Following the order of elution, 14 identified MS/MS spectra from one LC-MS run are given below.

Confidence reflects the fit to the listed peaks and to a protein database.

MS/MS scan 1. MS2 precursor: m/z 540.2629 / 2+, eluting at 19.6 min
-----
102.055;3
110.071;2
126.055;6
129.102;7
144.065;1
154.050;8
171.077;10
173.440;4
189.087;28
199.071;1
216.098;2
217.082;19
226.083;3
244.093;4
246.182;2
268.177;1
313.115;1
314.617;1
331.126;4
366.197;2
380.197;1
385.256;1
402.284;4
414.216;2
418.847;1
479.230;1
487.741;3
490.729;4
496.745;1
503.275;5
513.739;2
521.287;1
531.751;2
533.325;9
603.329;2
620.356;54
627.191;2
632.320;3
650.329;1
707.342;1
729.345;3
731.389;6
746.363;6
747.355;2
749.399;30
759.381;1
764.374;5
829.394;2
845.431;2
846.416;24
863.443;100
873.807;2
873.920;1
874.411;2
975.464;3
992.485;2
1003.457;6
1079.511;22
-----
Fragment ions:
mz,ion
863.443,y_7
620.356,y_5
749.399,y_6
189.087,a_2
846.416,y_7-NH3
1079.511,prec
217.082,b_2
533.325,y_4
731.389,y_6-H2O
503.275,SMRK internal
244.093,EN internal
402.284,y_3
331.126,b_3
226.083,EN-H2O internal
975.464,y_8-NH3
487.741,y_8-H2O(2+)
102.055,imm E
845.431,y_7-H2O
216.098,EN-CO internal
531.751,prec-NH3(2+)
603.329,y_5-NH3
366.197,y_6-H2O(2+)
992.485,y_8
246.182,y_2
313.115,b_3-H2O
385.256,y_3-NH3
199.071,b_2-H2O
496.745,y_8(2+)
Putative peptide: SENESMRKV
Conf.: 99%
Monoisotopic mass: 1078.5077 Da
Bonds covered: 7 of 8
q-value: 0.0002

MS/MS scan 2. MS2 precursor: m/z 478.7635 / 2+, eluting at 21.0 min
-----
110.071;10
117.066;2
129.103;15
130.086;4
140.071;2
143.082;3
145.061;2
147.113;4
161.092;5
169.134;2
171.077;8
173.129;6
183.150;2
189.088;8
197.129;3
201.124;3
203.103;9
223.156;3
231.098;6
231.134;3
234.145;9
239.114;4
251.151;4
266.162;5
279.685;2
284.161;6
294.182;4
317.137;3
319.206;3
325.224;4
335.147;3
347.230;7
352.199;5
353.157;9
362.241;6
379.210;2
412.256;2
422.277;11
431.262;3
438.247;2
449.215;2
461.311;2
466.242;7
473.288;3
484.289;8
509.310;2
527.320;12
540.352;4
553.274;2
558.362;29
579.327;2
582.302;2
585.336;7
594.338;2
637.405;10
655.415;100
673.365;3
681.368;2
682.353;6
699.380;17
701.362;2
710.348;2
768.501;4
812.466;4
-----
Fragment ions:
mz,ion
699.380,y_6
129.103,y_1-H2O
110.071,imm H
234.145,y_2
353.157,NTH internal
484.289,y_4
466.242,LNTH internal
585.336,y_5
347.230,y_3
682.353,y_6-NH3
352.199,THI internal
812.466,y_7
147.113,y_1
130.086,y_1-NH3
335.147,NTH-H2O internal
681.368,y_6-H2O
117.066,a_2
145.061,b_2
Putative peptide: GSLNTHISK
Conf.: 99%
Monoisotopic mass: 955.5087 Da
Bonds covered: 7 of 8
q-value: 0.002

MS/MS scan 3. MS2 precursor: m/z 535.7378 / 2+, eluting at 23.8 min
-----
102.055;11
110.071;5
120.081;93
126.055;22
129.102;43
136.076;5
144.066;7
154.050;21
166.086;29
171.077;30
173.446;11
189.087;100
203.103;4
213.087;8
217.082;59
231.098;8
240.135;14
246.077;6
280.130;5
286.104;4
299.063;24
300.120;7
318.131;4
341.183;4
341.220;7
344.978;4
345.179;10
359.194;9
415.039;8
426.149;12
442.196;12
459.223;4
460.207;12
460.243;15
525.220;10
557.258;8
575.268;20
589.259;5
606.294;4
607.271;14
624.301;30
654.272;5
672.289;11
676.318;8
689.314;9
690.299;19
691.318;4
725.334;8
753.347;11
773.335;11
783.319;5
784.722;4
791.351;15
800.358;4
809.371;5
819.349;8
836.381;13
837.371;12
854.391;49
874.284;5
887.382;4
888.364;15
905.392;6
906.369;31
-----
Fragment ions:
mz,ion
189.087,a_2
120.081,imm F
217.082,b_2
854.391,y_7
624.301,y_5
166.086,y_1
575.268,b_5
888.364,b_8-NH3
791.351,b_7
460.243,TEKT internal
607.271,y_5-NH3
836.381,y_7-H2O
837.371,y_7-NH3
753.347,y_6
102.055,imm E
773.335,b_7-H2O
345.179,KTD internal
359.194,TEK internal
231.098,ET internal
557.258,b_5-H2O
213.087,ET-H2O internal
676.318,b_6
300.120,b_3-H2O
905.392,b_8
280.130,y_2
459.223,KTDN internal
606.294,y_5-H2O
203.103,ET-CO internal
341.183,TEK-H2O internal
318.131,b_3
887.382,b_8-H2O
Putative peptide: SETEKTDNF
Conf.: 99%
Monoisotopic mass: 1069.4564 Da
Bonds covered: 7 of 8
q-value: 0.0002

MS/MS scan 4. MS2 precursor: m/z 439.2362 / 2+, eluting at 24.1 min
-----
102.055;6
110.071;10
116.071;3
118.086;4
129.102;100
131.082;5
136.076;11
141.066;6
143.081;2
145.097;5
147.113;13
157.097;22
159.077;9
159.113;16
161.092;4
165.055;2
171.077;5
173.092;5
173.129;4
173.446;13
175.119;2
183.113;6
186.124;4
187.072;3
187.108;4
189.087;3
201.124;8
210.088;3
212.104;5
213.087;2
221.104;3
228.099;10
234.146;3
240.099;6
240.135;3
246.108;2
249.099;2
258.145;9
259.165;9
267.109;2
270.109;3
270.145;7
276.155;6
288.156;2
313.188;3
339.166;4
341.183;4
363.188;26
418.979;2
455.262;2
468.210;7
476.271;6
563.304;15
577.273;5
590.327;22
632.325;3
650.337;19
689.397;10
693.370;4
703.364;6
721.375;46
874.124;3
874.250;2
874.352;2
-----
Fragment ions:
mz,ion
129.102,a_2
721.375,y_7
363.188,y_3
157.097,b_2
650.337,y_6
563.304,y_5
147.113,y_1
228.099,ASS-H2O internal
258.145,y_2-H2O
159.077,AS internal
201.124,SL internal
270.145,SSL-H2O internal
276.155,y_2
141.066,AS-H2O internal
102.055,imm E
703.364,y_7-H2O
183.113,SL-H2O internal
476.271,y_4
131.082,AS-CO internal
173.129,SL-CO internal
632.325,y_6-H2O
246.108,ASS internal
288.156,SSL internal
Putative peptide: GVASSLSEK
Conf.: 99%
Monoisotopic mass: 876.4553 Da
Bonds covered: 7 of 8
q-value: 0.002

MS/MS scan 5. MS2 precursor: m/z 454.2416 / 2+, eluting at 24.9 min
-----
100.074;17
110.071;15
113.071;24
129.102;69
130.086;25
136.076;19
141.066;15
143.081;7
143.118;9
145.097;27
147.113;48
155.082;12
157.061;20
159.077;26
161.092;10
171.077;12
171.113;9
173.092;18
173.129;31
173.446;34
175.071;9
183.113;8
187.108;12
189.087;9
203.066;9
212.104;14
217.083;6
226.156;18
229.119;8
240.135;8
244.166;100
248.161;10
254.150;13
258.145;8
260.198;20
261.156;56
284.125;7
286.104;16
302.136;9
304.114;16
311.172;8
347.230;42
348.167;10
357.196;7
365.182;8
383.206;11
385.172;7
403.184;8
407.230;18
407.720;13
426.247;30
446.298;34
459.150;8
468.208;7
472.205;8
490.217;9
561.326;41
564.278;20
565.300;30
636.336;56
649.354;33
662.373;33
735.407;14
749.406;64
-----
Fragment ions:
mz,ion
129.102,y_1-H2O
749.406,y_7
147.113,y_1
347.230,y_3
561.326,y_5
446.298,y_4
662.373,y_6
159.077,b_2
130.086,y_1-NH3
260.198,y_2
286.104,STD-H2O internal
304.114,STD internal
141.066,b_2-H2O
302.136,DVS internal
403.184,STDV internal
284.125,DVS-H2O internal
Putative peptide: GTSTDVSLK
Conf.: 99%
Monoisotopic mass: 906.4658 Da
Bonds covered: 7 of 8
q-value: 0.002

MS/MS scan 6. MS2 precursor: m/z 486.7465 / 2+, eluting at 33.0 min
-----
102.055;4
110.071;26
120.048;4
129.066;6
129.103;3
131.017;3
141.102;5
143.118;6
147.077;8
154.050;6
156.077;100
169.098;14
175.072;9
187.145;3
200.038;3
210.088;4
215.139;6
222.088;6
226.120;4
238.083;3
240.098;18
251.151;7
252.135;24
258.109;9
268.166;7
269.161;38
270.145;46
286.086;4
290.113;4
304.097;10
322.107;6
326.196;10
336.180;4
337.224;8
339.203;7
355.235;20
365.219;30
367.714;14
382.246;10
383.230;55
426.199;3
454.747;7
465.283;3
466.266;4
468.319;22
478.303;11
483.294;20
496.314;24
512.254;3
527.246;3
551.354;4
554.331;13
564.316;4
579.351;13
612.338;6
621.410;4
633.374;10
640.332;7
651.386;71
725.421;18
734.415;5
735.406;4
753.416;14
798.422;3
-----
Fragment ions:
mz,ion
156.077,y_1
651.386,y_6
383.230,PATL internal
270.145,PAT internal
269.161,y_2
110.071,imm H
252.135,PAT-H2O internal
496.314,PATLL internal
483.294,y_4
169.098,PA internal
753.416,b_8-CH4SO
554.331,y_5
382.246,y_3
304.097,b_3-H2O
326.196,y_6(2+)
633.374,y_6-H2O
175.072,b_2
258.109,b_3-CH4SO
147.077,a_2
640.332,b_7-CH4SO
454.747,prec-CH4SO(2+)
251.151,y_2-H2O
322.107,b_3
215.139,TL internal
141.102,PA-CO internal
798.422,y_7
187.145,TL-CO internal
426.199,b_5-CH4SO
527.246,b_6-CH4SO
465.283,y_4-H2O
Putative peptide: SSM(ox)PATLLH
Conf.: 99%
Monoisotopic mass: 971.4746 Da
Bonds covered: 7 of 8
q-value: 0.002

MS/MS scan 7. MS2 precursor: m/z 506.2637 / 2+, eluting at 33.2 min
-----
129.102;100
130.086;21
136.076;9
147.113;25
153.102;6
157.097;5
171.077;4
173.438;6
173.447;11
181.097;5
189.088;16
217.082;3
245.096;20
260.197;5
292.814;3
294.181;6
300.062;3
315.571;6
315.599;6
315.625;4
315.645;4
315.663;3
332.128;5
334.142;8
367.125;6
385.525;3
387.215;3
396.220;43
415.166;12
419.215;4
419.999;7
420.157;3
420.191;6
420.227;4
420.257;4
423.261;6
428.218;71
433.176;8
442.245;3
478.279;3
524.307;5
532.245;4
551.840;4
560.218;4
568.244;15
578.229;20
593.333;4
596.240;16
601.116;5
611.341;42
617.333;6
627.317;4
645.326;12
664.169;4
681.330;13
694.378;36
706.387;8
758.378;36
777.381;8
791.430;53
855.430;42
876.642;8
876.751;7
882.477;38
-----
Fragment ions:
mz,ion
129.102,a_2
428.218,y_7(2+)
791.430,y_7-CH4SO
396.220,y_7-CH4SO(2+)
855.430,y_7
611.341,y_5
758.378,y_6
694.378,y_6-CH4SO
147.113,y_1
130.086,y_1-NH3
245.096,PM(ox) internal
189.088,ST internal
596.240,PM(ox)STY internal
136.076,imm Y
433.176,PM(ox)ST internal
423.261,y_3
524.307,y_4
157.097,b_2
260.197,y_2
332.128,PM(ox)S internal
171.077,ST-H2O internal
419.215,y_7-H2O(2+)
593.333,y_5-H2O
Putative peptide: GVPM(ox)STYLK
Conf.: 99%
Monoisotopic mass: 1010.5107 Da
Bonds covered: 7 of 8
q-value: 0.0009

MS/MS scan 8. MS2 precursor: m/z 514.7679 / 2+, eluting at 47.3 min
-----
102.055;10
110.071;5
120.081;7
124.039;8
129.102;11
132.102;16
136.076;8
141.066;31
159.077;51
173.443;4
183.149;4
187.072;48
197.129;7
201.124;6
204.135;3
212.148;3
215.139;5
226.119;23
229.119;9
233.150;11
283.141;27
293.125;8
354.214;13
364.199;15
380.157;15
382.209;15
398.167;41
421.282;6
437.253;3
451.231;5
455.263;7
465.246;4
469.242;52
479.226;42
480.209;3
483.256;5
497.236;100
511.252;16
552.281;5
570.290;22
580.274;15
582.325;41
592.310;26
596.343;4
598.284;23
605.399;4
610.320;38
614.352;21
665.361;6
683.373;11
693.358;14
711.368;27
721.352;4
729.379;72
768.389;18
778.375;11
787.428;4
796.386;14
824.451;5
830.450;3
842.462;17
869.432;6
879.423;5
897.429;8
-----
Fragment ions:
mz,ion
582.325,b_6
711.368,b_7
768.389,b_8
132.102,y_1
693.358,b_7-H2O
683.373,a_7
102.055,imm E
897.429,b_9
455.263,a_5
869.432,a_9
201.124,b_2
483.256,b_5
879.423,b_9-H2O
465.246,b_5-H2O
Putative peptide: TVANPVEGEL
Conf.: 90%
Monoisotopic mass: 1027.5186 Da
Bonds covered: 6 of 9
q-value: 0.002

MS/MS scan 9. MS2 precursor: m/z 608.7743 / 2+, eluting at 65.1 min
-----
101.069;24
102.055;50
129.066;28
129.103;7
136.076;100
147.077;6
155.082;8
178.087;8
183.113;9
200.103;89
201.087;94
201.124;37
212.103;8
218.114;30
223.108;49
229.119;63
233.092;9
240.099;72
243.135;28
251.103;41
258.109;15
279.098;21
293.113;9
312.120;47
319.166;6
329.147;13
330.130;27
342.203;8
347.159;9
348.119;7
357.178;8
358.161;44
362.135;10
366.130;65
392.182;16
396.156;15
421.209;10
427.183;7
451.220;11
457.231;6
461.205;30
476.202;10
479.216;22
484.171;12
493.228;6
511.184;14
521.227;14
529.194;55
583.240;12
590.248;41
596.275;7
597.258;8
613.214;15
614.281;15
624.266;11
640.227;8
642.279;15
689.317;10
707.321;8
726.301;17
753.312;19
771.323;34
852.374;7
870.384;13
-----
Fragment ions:
mz,ion
136.076,imm Y
201.087,y_2-NH3
200.103,y_2-H2O
366.130,SYD internal
529.194,b_4
102.055,imm E
223.108,a_2
358.161,DLE internal
251.103,b_2
771.323,b_6
218.114,y_2
330.130,y_3-NH3
479.216,SYDL internal
753.312,b_6-H2O
392.182,YDL internal
614.281,a_5
396.156,b_3-H2O
642.279,b_5
511.184,b_4-H2O
521.227,YDLE internal
870.384,b_7
329.147,y_3-H2O
624.266,b_5-H2O
347.159,y_3
233.092,b_2-H2O
342.203,LEV internal
357.178,VEQ internal
852.374,b_7-H2O
348.119,SYD-H2O internal
457.231,DLEV internal
Putative peptide: YSYDLEVEQA
Conf.: 99%
Monoisotopic mass: 1215.5295 Da
Bonds covered: 6 of 9
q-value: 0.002

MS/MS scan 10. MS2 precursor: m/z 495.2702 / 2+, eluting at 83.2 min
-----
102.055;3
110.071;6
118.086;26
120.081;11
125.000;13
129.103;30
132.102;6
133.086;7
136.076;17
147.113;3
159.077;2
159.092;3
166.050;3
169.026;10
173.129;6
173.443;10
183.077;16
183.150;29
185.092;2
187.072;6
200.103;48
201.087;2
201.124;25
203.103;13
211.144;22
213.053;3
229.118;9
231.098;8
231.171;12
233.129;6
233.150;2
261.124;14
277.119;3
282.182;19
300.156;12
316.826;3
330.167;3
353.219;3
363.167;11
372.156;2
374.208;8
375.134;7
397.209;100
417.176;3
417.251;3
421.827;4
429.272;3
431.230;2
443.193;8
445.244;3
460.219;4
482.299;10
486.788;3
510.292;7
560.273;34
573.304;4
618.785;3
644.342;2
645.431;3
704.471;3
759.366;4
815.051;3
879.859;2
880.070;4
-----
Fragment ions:
mz,ion
397.209,PIAD internal
200.103,b_2
118.086,y_1
282.182,PIA internal
136.076,imm Y
183.077,b_2-NH3
231.171,y_2
300.156,IAD internal
363.167,b_3
374.208,YPI internal
443.193,b_4-NH3
510.292,PIADL internal
460.219,b_4
573.304,b_5
759.366,b_7
445.244,YPIA internal
644.342,b_6
Putative peptide: AQYPIADLV
Conf.: 99%
Monoisotopic mass: 988.5229 Da
Bonds covered: 7 of 8
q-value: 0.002

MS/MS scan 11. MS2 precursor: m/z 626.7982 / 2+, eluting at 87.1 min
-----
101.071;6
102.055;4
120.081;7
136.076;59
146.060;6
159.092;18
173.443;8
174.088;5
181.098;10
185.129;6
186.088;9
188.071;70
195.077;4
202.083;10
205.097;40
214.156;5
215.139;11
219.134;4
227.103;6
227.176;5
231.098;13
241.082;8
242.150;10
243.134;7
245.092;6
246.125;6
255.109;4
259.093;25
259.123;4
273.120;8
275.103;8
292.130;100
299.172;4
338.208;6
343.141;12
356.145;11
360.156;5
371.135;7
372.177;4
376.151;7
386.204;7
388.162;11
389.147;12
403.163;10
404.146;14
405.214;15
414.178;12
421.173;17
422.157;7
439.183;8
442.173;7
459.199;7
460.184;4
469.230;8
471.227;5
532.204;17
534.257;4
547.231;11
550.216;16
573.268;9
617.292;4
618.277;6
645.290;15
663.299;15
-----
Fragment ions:
mz,ion
292.130,y_2
136.076,imm Y
205.097,y_1
259.093,b_2
159.092,imm W
421.173,EYQ internal
532.204,b_4-H2O
550.216,b_4
663.299,b_5
645.290,b_5-H2O
405.214,YQI internal
404.146,b_3-H2O
231.098,a_2
389.147,y_3-NH3
388.162,y_3-H2O
202.083,NS internal
403.163,EYQ-H2O internal
242.150,QI internal
573.268,y_5-NH3
186.088,AN internal
273.120,ANS internal
241.082,b_2-H2O
386.204,LANS internal
422.157,b_3
459.199,y_4-H2O
101.071,imm Q
185.129,LA internal
227.176,IL internal
174.088,NS-CO internal
214.156,QI-CO internal
102.055,a_1
534.257,EYQI internal
255.109,ANS-H2O internal
460.184,y_4-NH3
299.172,LAN internal
Putative peptide: EEYQILANSW
Conf.: 99%
Monoisotopic mass: 1251.5772 Da
Bonds covered: 6 of 9
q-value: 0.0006

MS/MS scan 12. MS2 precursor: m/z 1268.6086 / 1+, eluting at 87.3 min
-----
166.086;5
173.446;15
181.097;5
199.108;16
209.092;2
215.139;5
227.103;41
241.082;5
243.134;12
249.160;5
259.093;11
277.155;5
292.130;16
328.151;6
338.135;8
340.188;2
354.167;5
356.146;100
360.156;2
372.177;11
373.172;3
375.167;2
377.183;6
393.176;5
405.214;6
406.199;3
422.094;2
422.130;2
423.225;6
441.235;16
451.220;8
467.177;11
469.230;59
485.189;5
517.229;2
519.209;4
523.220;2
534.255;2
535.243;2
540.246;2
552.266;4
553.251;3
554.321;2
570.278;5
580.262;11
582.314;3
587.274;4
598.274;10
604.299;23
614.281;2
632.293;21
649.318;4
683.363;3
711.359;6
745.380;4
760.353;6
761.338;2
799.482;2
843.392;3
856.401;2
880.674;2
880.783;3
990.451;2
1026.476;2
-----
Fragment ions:
mz,ion
356.146,EPE internal
469.230,b_4
632.293,PEELY internal
441.235,a_4
243.134,b_2
580.262,b_5-H2O
372.177,EEL internal
598.274,b_5
338.135,EPE-H2O internal
711.359,b_6
405.214,LYQ internal
760.353,PEELYQ internal
377.183,y_3-H2O
570.278,a_5
354.167,EEL-H2O internal
485.189,EPEE internal
166.086,y_1
215.139,a_2
393.176,YQT internal
683.363,a_6
406.199,ELY internal
534.255,ELYQ internal
375.167,YQT-H2O internal
1026.476,y_8
340.188,b_3
540.246,y_4-H2O
535.243,EELY internal
Putative peptide: LEPEELYQTF
Conf.: 99%
Monoisotopic mass: 1267.5972 Da
Bonds covered: 6 of 9
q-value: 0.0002

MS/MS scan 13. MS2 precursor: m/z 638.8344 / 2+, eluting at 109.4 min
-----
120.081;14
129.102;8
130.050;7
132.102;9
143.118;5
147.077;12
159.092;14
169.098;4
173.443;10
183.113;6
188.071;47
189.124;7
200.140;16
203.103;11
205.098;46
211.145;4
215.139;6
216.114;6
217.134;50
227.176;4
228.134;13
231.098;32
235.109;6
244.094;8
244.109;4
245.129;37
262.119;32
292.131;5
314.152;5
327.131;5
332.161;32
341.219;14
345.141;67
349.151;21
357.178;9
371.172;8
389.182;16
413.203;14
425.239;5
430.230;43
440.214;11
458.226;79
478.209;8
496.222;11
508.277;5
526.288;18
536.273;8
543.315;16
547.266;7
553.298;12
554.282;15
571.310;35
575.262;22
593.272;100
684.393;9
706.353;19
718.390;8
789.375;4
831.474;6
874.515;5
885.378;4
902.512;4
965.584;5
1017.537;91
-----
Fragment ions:
mz,ion
593.272,y_5
458.226,b_4
345.141,b_3
217.134,PF-CO internal
205.098,y_1
430.230,a_4
245.129,PF internal
571.310,b_5
262.119,y_2
231.098,b_2
332.161,PFS internal
575.262,y_5-H2O
349.151,y_3
706.353,y_6
200.140,NI-CO internal
389.182,PFSG internal
543.315,a_5
554.282,b_5-NH3
159.092,imm W
341.219,NII internal
120.081,imm F
228.134,NI internal
553.298,b_5-H2O
203.103,a_2
440.214,b_4-H2O
496.222,y_4
357.178,ENI internal
684.393,b_6
244.094,EN internal
478.209,y_4-H2O
235.109,FS internal
327.131,b_3-H2O
292.131,FSG internal
314.152,PFS-H2O internal
244.109,y_2-H2O
211.145,IP internal
227.176,II internal
Putative peptide: TENIIIPFSGW
Conf.: 99%
Monoisotopic mass: 1275.6499 Da
Bonds covered: 9 of 10
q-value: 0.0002

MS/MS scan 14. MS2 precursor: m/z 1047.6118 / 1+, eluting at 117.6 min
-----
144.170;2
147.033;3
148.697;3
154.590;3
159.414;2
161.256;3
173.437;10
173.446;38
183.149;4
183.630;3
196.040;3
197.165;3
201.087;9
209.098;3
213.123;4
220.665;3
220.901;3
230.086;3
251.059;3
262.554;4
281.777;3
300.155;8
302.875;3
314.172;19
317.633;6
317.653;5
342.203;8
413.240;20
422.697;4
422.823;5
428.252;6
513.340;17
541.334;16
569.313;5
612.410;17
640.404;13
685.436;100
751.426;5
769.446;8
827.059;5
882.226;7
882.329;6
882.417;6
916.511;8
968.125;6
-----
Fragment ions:
mz,ion
513.340,a_5
612.410,a_6
541.334,b_5
640.404,b_6
769.446,b_7
916.511,b_8
428.252,b_4
Putative peptide: KVAELVEFL
Conf.: 90%
Monoisotopic mass: 1046.6012 Da
Bonds covered: 5 of 8
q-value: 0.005

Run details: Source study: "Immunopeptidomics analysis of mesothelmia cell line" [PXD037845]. Source species: Homo sapiens. The analysis was done without digesting the sample with a protease. Acquisition instrument: Orbitrap Fusion.